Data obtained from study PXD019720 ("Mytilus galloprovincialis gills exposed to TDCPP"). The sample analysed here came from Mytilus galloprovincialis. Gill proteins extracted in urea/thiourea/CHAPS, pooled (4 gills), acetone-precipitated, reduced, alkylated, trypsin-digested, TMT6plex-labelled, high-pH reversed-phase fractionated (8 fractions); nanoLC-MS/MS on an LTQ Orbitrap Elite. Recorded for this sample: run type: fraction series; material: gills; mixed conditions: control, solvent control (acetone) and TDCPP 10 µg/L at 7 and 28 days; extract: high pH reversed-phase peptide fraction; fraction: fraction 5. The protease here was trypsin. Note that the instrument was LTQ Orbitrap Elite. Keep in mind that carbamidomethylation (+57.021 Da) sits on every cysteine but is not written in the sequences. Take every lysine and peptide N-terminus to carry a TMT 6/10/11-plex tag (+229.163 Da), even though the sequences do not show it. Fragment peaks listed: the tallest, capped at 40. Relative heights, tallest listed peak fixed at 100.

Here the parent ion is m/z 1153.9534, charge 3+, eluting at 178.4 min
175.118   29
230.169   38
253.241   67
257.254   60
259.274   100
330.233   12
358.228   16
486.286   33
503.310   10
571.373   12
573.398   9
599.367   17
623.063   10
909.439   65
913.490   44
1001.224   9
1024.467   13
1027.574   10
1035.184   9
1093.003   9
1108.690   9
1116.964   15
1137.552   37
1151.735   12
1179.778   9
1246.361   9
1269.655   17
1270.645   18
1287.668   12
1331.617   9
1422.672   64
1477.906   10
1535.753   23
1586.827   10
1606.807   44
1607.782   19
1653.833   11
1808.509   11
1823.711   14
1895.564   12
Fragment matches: 175.118 y1 +R, 909.439 y7, 1024.467 y8 +D, 1137.552 y9 +I, 1422.672 y12 +GID, 1535.753 y13 +L, 1606.807 y14 +A, 358.228 b1 +Q, 486.286 b2 +Q, 599.367 b3 +I, 913.490 b6 +QAD, 1269.655 b9 +LQD, 330.233 a1, 571.373 a3, 230.169 tag ion
Proposed peptide: QQIQADLQDKNIALGIDIDQYNLTDR, 90%
Modifications: only the fixed ones; Elemental formula: C144[13C]8H249N39[15N]2O50; Calculated mass: 3458.8411 Da; Matched intensity: 49%; Source protein: Tektin (MGAL_10B039022, A0A8B6CY60); Residues: 169-194; Species: Mytilus galloprovincialis